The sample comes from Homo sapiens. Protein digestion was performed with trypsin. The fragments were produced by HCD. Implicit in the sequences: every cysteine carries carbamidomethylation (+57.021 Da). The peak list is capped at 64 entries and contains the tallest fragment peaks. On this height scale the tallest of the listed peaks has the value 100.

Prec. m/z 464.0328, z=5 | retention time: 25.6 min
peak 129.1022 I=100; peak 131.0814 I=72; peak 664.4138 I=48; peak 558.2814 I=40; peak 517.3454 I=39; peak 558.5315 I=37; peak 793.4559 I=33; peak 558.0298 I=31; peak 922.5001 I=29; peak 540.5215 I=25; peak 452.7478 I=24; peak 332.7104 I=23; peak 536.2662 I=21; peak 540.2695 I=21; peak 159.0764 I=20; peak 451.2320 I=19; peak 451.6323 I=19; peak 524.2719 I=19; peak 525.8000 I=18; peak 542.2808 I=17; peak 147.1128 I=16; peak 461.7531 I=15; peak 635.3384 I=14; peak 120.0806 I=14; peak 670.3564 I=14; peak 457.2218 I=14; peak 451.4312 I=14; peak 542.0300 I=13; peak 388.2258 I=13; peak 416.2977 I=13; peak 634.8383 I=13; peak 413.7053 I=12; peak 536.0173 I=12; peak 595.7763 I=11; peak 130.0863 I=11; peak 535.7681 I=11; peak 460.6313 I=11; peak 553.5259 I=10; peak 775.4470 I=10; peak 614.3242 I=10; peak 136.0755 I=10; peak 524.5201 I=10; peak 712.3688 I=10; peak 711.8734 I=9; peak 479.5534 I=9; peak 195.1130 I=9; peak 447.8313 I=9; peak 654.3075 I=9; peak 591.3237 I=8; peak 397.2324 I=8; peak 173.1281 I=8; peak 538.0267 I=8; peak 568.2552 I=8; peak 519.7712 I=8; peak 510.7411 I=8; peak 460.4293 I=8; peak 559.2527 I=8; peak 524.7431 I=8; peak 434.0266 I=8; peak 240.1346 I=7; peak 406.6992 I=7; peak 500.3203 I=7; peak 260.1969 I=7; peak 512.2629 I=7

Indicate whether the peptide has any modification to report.
Yes, the peptide bears oxidation on M8.

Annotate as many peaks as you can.
147.11,y1 +K
260.20,y2 +L
416.30,y3 +R
517.35,y4 +T
664.41,y5 +F
332.71,y5^2
793.46,y6 +E
397.23,y6^2
922.50,y7 +E
461.75,y7^2
525.80,y8^2 +K
591.32,y9^2 +M
634.84,y10^2 +S
670.36,y11^2 +A
159.08,b2 +SA
524.74,b9^2
568.26,b10^2 +S
129.10,y1-18
130.09,y1-17
500.32,y4-17
775.45,y6-18
388.23,y6-18^2
452.75,y7-18^2
406.70,b7-18^2
559.25,b10-18^2
131.08,a2
451.23,parent-64^5
460.43,parent-18^5
460.63,parent-17^5
120.08,immonium F
451.43,parent-64^5 13C
451.63,parent-64^5 13C2
635.34,y10^2 13C

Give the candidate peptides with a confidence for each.
SAEREKEM[+15.9949]ASMKEEFTRLK, 0.99